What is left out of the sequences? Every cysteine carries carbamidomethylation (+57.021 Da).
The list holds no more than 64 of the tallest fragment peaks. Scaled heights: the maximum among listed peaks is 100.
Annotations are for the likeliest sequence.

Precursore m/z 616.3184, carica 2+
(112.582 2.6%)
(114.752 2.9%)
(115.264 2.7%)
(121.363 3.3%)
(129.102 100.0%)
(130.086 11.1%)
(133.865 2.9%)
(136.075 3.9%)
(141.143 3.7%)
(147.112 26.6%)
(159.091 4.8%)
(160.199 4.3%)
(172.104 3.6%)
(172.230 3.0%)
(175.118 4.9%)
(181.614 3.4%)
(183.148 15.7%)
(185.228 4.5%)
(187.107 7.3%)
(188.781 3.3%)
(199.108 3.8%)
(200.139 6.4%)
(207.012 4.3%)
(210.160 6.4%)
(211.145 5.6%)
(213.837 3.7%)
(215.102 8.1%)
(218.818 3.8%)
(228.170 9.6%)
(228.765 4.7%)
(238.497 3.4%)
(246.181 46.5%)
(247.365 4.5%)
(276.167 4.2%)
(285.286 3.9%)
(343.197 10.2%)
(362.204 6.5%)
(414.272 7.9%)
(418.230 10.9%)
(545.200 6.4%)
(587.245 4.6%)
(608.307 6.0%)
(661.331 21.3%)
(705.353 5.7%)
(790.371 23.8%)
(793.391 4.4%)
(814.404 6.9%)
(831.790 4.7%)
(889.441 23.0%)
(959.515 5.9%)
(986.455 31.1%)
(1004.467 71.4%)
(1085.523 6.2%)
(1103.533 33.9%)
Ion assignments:
147.112  y1 +K
246.181  y2 +V
418.230  y4 +GD
661.331  y6 +GW
790.371  y7 +E
889.441  y8 +V
1004.467  y9 +D
1103.533  y10 +V
228.170  b2 +KV
343.197  b3 +D
814.404  b7
986.455  b9 +GD
1085.523  b10 +V
129.102  y1-H2O
130.086  y1-NH3
210.160  b2-H2O
211.145  b2-NH3
187.107  int VD-CO
215.102  int VD
159.091  W immonium
Match: KVDVEGWGDVK - secure
PTMs: none; Elemental formula: C55H86N14O18; Precursor error: -1.8 ppm; Protein: Inorganic pyrophosphatase (ppa, A5FJW5); Position in protein: 139-149; Species: Flavobacterium johnsoniae; Neutral mass: 1230.622 Da; Order not fixed by the main ion series: G6-W7, G8-D9

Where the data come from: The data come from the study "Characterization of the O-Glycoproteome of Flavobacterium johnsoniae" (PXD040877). In terms of species, the sample is from Flavobacterium johnsoniae UW101. Experimental condition: strain: UW101; extract: SDS-PAGE gel bands, trypsin digest. Cleaved with trypsin. Instrument: Orbitrap Fusion Lumos.